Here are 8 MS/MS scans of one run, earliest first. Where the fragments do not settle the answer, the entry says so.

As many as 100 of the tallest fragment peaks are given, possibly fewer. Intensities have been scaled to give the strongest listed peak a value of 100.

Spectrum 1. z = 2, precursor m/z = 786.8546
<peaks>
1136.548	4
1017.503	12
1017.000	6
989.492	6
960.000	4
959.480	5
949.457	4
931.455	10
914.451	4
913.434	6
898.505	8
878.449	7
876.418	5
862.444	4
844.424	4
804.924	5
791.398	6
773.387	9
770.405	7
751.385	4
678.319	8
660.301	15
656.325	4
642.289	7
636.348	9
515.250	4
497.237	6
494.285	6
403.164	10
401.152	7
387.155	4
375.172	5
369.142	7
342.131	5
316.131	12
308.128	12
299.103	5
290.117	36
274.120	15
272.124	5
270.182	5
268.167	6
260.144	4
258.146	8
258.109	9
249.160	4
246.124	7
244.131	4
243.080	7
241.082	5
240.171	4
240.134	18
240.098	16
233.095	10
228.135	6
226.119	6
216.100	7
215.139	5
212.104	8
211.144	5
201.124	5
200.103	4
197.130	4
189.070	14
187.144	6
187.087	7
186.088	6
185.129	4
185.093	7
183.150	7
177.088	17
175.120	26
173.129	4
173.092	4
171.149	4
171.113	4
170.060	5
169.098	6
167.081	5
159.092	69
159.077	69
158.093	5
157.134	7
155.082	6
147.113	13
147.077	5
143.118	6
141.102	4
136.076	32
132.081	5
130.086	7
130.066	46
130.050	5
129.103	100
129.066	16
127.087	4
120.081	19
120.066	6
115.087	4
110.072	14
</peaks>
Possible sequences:
1) EQEKYLASWEMGT isolated at M+1 [90%]
Modified residues: none | From protein: Adenosylhomocysteinase (ahcY, A0A0K2G8F8) | Stretches of unproven order: E1-Q2, W9-E10
Fragment matches: 120.066 y1+, 177.088 y2+, 308.128 y3+, 258.109 b2+, 387.155 b3+, 515.250 b4+, 678.319 b5+, 791.398 b6+, 862.444 b7+, 949.457 b8+, 159.077 y2-H2O+, 290.117 y3-H2O+, 240.098 b2-H2O+, 241.082 b2-NH3+, 369.142 b3-H2O+, 497.237 b4-H2O+, 660.301 b5-H2O+, 773.387 b6-H2O+, 844.424 b7-H2O+, 931.455 b8-H2O+, 403.164 internal SWE, 136.076 immonium Y, 159.092 immonium W

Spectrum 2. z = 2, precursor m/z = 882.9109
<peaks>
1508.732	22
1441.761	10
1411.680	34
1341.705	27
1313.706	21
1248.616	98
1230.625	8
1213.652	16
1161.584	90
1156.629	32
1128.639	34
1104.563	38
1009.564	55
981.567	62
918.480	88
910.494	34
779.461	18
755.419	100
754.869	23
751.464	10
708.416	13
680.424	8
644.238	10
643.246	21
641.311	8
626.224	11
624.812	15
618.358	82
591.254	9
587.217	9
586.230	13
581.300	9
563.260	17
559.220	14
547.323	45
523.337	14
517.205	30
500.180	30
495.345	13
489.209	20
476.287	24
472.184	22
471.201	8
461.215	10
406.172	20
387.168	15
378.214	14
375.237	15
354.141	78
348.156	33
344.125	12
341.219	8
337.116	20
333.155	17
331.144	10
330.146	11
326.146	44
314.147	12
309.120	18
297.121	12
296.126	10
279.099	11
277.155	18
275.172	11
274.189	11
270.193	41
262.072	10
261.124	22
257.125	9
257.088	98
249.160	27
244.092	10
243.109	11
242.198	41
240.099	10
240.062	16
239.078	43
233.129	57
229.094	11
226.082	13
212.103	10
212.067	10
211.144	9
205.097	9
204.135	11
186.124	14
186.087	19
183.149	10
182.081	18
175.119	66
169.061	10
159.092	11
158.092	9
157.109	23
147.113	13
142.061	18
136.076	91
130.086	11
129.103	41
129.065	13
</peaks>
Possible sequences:
1) [Formyl]-NNPYSGWYHAATTVR [75%]
Fragment matches: 175.119 y1+, 274.189 y2+, 375.237 y3+, 476.287 y4+, 547.323 y5+, 618.358 y6+, 755.419 y7+, 378.214 y7++, 918.480 y8+, 1104.563 y9+, 1161.584 y10+, 581.300 y10++, 1248.616 y11+, 624.812 y11++, 1411.680 y12+, 1508.732 y13+, 754.869 y13++, 257.088 b2+, 354.141 b3+, 517.205 b4+, 157.109 y1-H2O+, 158.092 y1-NH3+, 239.078 b2-H2O+, 240.062 b2-NH3+, 337.116 b3-NH3+, 500.180 b4-NH3+, 586.230 b5-H2O+, 587.217 b5-NH3+, 643.246 b6-H2O+, 644.238 b6-NH3+, 229.094 a2+, 326.146 a3+, 489.209 a4+, 212.103 internal NP, 233.129 internal PY-CO, 261.124 internal PY, 330.146 internal PYS-H2O, 331.144 internal SGW, 348.156 internal PYS, 591.254 internal PYSGW, 136.076 immonium Y, 159.092 immonium W

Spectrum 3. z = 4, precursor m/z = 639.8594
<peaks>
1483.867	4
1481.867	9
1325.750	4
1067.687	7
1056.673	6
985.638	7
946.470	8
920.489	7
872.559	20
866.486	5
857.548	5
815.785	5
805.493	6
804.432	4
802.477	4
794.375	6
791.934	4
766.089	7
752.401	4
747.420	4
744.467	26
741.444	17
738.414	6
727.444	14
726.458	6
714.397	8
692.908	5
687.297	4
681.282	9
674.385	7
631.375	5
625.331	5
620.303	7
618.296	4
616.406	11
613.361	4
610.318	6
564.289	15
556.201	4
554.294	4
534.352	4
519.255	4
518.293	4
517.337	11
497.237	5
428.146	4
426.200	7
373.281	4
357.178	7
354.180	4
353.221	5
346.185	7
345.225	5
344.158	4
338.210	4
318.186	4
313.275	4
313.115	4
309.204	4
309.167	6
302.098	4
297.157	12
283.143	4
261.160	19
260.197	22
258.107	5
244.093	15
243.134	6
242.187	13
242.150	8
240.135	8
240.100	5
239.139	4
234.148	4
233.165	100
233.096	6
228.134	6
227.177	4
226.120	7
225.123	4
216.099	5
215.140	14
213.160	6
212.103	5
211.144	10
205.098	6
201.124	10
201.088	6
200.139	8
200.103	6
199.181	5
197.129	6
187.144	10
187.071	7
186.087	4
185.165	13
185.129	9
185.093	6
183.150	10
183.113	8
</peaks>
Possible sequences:
1) LFGSGEDQLKPAGAEALKQVGSILK [99%]
Modified residues: none | Mass error: +4.9 ppm | From protein: Putative Outer membrane protein, OmpA/MotB family (NITMOv2_0198, A0A0K2G6R5) | Cleavage: one end was not made by the enzyme | Stretches of unproven order: L1-F2, S4-L9, A12-E15, G21-S22, L24-K25
Fragment matches: 260.197 y2+, 373.281 y3+, 187.144 y3++, 517.337 y5+, 616.406 y6+, 744.467 y7+, 872.559 y8+, 985.638 y9+, 1056.673 y10+, 692.908 y14++, 1481.867 y15+, 741.444 y15++, 805.493 y16++, 766.089 y23+++, 261.160 b2+, 318.186 b3+, 242.187 y2-H2O+, 726.458 y7-H2O+, 727.444 y7-NH3+, 233.165 a2+, 200.103 internal AGA, 226.120 internal PAG, 240.100 internal GAE-H2O, 258.107 internal GAE, 297.157 internal PAGA, 302.098 internal GED, 357.178 internal DQL, 426.200 internal PAGAE, 497.237 internal PAGAEA

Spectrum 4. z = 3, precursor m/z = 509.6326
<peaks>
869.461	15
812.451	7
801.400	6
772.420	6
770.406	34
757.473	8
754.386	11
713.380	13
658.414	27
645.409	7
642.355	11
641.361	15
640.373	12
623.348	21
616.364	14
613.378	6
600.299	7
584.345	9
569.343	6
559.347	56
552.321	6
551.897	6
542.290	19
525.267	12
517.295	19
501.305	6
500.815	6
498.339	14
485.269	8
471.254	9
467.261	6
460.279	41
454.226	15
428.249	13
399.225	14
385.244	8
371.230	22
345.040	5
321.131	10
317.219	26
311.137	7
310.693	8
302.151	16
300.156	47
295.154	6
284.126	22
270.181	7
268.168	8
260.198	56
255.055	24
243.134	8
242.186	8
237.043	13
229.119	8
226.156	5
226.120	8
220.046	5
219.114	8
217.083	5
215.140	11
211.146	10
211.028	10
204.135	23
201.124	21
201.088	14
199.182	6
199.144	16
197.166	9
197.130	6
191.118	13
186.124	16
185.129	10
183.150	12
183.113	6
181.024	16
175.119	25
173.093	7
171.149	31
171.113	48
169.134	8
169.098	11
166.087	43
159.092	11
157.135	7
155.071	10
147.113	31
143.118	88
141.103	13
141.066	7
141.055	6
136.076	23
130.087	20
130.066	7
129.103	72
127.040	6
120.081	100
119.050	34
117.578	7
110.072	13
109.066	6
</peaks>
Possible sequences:
1) GIDK[Carbamidomethyl]AVEVVVAELK [45%]
2) GID[Carbamidomethyl]KAVEVVVAELK [15%]
3) [Carbamidomethyl]-GIDKAVEVVVAELK [15%]
Fragment matches for the first candidate: 147.113 y1+, 260.198 y2+, 460.279 y4+, 559.347 y5+, 658.414 y6+, 757.473 y7+, 171.113 b2+, 471.254 b4+, 542.290 b5+, 641.361 b6+, 770.406 b7+, 869.461 b8+, 129.103 y1-H2O+, 130.087 y1-NH3+, 242.186 y2-H2O+, 371.230 y3-H2O+, 454.226 b4-NH3+, 525.267 b5-NH3+, 623.348 b6-H2O+, 143.118 a2+, 270.181 internal VVA, 300.156 internal AVE, 399.225 internal AVEV, 485.269 internal IDK[Carbamidomethyl]A

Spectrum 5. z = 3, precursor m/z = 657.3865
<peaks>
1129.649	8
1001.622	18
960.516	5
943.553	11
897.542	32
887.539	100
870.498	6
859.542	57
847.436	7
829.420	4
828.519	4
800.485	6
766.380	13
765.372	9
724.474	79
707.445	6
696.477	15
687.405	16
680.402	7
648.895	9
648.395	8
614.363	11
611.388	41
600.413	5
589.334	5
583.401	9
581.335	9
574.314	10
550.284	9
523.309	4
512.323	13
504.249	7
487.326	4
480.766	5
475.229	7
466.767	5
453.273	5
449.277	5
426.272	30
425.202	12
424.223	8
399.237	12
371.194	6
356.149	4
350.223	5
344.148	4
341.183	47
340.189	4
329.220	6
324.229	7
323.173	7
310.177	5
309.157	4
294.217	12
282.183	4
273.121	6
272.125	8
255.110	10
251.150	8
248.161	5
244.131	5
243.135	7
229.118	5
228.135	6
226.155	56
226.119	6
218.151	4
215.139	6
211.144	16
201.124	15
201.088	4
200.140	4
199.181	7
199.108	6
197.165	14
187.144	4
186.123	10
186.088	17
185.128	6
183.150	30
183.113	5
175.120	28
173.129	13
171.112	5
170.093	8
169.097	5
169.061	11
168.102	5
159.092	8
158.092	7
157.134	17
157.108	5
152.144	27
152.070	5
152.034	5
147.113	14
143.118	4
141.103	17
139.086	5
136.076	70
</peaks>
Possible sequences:
1) K[Carbamidomethyl]ISSMKDLLPILEQVAK [20%]
2) [Carbamidomethyl]-KISSMKDLLPILEQVAK [15%]
Fragment matches for the first candidate: 147.113 y1+, 218.151 y2+, 574.314 y5+, 687.405 y6+, 800.485 y7+, 897.542 y8+, 449.277 y8++, 847.436 b7+, 424.223 b7++, 960.516 b8+, 480.766 b8++, 200.140 y2-H2O+, 201.124 y2-NH3+, 282.183 b2-NH3+, 141.103 b2-H2O++, 228.135 b4-H2O++, 829.420 b7-H2O+

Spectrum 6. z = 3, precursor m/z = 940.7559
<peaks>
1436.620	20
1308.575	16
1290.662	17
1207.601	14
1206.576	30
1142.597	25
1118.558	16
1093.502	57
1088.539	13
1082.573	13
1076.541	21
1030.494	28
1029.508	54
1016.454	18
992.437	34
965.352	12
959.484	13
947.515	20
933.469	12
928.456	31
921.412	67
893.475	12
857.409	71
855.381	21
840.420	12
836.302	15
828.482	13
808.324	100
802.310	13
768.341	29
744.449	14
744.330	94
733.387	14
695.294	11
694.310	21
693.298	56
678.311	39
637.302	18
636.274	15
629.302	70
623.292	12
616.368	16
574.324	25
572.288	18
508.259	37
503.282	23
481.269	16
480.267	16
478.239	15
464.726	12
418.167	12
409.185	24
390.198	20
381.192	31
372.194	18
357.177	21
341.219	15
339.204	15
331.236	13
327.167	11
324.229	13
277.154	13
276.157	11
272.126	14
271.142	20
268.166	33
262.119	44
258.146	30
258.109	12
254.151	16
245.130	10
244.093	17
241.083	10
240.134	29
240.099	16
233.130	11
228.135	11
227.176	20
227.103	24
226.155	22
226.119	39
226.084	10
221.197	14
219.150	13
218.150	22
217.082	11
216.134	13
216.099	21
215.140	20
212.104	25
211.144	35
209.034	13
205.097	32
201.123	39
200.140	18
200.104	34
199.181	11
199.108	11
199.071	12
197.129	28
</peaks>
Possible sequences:
1) GFGFVEMSSDSEAQAAITALN[Deamidated]GAEM[Oxidation]GGR [99%]
Modified residues: deamidation on N21 and oxidation on M25 | Mass error: +2.9 ppm | From protein: Putative RNA-binding protein RbpF (rbpF, A0A0K2GHG7) | Stretches of unproven order: G1-F2, S9-A16, A23-R28
Fragment matches: 636.274 y6+, 693.298 y7+, 808.324 y8+, 921.412 y9+, 992.437 y10+, 1093.502 y11+, 1206.576 y12+, 1308.575 y26++, 205.097 b2+, 262.119 b3+, 409.185 b4+, 508.259 b5+, 637.302 b6+, 768.341 b7+, 855.381 b8+, 629.302 y7-CH4SO+, 744.330 y8-CH4SO+, 857.409 y9-CH4SO+, 381.192 a4+, 240.099 internal GAE-H2O, 244.093 internal N[Deamidated]GA, 258.109 internal GAE, 271.142 internal AQA, 357.177 internal ALN[Deamidated]G

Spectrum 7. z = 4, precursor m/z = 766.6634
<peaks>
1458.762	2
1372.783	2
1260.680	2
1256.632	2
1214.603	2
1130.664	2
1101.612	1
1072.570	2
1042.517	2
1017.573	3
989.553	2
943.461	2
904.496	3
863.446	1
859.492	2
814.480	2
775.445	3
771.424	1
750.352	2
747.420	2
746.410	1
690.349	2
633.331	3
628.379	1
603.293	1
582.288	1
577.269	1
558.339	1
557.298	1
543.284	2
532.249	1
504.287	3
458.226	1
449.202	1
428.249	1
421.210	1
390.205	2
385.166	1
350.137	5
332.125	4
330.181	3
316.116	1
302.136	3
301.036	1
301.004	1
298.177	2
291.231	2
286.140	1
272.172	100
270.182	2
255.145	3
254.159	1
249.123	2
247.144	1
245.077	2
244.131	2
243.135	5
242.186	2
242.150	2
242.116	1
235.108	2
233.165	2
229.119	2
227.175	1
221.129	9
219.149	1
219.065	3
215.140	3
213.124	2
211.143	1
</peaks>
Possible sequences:
1) VTFSDVAGIDEAKEEVLEIIEFLKDPR isolated at M+1 [90%]
Modified residues: none | From protein: ATP-dependent zinc metalloprotease FtsH (ftsH, A0A0K2GB75) | Stretches of unproven order: V1-V16, L17-E18, L23-D25, P26-R27
Fragment matches: 272.172 y2+, 628.379 y5+, 775.445 y6+, 904.496 y7+, 1017.573 y8+, 1130.664 y9+, 1372.783 y11+, 255.145 y2-NH3+, 330.181 b3-H2O+, 532.249 b5-H2O+, 215.140 internal LE-CO, 221.129 internal TF-CO, 227.175 internal II, 229.119 internal ID, 235.108 internal FS, 242.150 internal AGI, 242.186 internal LK, 243.135 internal LE, 244.131 internal KD, 245.077 internal DE, 249.123 internal TF, 286.140 internal DVA, 302.136 internal SDV, 316.116 internal DEA, 332.125 internal FSD-H2O, 350.137 internal FSD, 390.205 internal IEF, 449.202 internal FSDV, 458.226 internal EAKE

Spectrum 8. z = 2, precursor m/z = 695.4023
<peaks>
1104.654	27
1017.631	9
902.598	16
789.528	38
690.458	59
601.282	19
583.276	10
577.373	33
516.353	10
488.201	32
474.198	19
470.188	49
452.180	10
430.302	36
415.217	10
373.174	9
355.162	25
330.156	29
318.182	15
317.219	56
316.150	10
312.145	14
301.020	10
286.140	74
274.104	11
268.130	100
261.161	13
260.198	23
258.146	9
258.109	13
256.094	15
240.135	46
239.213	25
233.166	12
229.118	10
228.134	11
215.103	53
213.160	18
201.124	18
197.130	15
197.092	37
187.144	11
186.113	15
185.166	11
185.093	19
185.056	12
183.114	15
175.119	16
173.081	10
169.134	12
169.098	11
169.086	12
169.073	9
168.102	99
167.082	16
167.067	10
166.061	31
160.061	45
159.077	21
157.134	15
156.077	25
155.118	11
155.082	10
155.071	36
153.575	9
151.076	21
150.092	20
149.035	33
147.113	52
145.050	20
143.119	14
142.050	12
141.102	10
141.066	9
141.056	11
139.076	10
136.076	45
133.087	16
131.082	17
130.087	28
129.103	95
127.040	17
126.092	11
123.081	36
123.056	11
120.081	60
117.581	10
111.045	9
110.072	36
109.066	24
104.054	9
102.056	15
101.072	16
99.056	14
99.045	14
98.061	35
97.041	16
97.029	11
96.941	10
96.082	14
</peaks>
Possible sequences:
1) [Formyl]-VSASDLVLFLGLK [85%]
Modified residues: formylation on the N-terminus | Mass error: -1.1 ppm | From protein: Uncharacterized protein (NITMOv2_0954, A0A0K2G8V4) | Stretches of unproven order: V1-S2
Fragment matches: 147.113 y1+, 260.198 y2+, 317.219 y3+, 430.302 y4+, 577.373 y5+, 690.458 y6+, 789.528 y7+, 902.598 y8+, 1017.631 y9+, 1104.654 y10+, 215.103 b2+, 286.140 b3+, 373.174 b4+, 488.201 b5+, 601.282 b6+, 129.103 y1-H2O+, 130.087 y1-NH3+, 197.092 b2-H2O+, 268.130 b3-H2O+, 355.162 b4-H2O+, 470.188 b5-H2O+, 583.276 b6-H2O+, 258.146 a3+, 256.094 internal ASD-H2O, 274.104 internal ASD, 316.150 internal SDL, 318.182 internal FLG, 415.217 internal SDLV, 120.081 immonium F

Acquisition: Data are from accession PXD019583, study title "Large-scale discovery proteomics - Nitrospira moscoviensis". This sample is of Nitrospira moscoviensis origin. Sample details: strain: M-1; genome: NZ_CP011801.1; material: cells; medium: NOB mineral salts medium with nitrite; setting: membrane bioreactor, steady state; extract: membrane protein fraction (DDM solubilised). The enzyme used for digestion was trypsin. Which instrument? Q Exactive.